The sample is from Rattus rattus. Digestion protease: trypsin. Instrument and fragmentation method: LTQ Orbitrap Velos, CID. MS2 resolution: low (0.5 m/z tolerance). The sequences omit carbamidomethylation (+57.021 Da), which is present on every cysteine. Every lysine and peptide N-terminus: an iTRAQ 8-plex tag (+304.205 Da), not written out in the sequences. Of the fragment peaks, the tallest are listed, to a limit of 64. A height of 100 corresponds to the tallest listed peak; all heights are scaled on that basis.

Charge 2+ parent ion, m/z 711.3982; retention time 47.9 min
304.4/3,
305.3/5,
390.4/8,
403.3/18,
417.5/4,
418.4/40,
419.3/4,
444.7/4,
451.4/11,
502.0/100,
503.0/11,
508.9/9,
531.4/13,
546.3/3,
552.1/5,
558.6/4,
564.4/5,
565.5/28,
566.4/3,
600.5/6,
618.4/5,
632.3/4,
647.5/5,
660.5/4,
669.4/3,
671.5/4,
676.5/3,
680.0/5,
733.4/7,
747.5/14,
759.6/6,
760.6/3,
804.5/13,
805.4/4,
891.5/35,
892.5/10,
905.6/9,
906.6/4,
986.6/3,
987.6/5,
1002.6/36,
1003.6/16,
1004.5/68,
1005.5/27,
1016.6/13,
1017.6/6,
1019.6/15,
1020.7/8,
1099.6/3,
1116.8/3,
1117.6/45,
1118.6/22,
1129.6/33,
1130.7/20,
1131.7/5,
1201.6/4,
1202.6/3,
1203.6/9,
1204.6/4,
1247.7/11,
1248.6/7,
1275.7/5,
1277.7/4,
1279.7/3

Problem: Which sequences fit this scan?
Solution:
1. ILSATNDLDR (confident, 99%)

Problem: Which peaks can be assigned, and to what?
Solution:
390.4 a1
403.3 y3
418.4 b1
419.3 b1 isotope
531.4 b2
600.5 b3-H2O
618.4 b3
632.3 y5
671.5 b4-H2O
733.4 y6
804.5 y7
805.4 y7 isotope
891.5 y8
892.5 y8 isotope
986.6 y9-H2O
987.6 y9-NH3
1002.6 b7-NH3
1003.6 b7-NH3 isotope
1004.5 y9
1005.5 y9 isotope
1019.6 b7
1020.7 b7 isotope
1247.7 b9
1248.6 b9 isotope